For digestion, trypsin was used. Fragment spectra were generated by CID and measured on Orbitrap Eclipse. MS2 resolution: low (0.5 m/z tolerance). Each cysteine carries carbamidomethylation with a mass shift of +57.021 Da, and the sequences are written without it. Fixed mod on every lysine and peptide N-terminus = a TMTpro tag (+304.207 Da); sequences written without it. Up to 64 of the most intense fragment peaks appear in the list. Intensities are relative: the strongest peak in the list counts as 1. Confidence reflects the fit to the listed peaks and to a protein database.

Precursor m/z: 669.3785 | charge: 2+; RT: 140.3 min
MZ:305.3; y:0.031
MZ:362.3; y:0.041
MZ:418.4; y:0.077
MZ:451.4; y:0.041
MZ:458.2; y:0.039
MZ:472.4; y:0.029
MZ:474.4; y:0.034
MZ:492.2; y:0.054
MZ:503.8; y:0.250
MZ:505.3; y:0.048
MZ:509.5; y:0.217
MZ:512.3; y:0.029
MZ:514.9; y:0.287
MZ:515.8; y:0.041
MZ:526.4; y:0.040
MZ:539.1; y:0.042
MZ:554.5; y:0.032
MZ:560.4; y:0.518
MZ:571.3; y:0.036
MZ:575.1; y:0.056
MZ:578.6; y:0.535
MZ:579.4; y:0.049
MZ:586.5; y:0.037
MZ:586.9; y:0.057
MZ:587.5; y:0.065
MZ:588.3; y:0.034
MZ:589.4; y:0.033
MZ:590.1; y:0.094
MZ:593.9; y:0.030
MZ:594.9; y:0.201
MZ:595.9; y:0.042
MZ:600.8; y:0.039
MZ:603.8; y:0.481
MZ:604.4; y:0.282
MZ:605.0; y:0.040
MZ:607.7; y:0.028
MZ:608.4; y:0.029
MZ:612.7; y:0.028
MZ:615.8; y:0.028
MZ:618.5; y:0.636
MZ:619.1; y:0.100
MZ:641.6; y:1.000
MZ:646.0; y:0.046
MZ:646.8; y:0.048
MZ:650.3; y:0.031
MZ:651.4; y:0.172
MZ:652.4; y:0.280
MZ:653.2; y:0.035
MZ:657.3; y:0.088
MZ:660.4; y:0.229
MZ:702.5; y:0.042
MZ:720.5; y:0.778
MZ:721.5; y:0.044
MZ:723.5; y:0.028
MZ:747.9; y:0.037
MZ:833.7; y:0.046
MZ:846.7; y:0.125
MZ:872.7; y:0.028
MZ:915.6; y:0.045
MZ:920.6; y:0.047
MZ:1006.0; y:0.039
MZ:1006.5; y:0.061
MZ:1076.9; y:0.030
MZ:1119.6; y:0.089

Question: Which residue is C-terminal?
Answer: That is leucine or isoleucine (L/I).

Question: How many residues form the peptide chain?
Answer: Peptide length = 9 residues.

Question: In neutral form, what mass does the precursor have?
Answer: 1336.742 Da; that is (m/z − 1.00728) times 2.

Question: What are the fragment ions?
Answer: 492.2: y4, 720.5: y6, 920.6: y8, 418.4: b1, 505.3: b2, 618.5: b3, 846.7: b5, 1006.5: b6, 1119.6: b7, 474.4: y4-H2O, 702.5: y6-H2O, 660.4: prec-H2O 2+, 721.5: y6 isotope

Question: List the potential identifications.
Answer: ISIPMCLSL
How sure: 0.99

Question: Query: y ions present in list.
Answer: y4, y6 and y8.

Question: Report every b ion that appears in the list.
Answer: b1, b2, b3, b5, b6 and b7.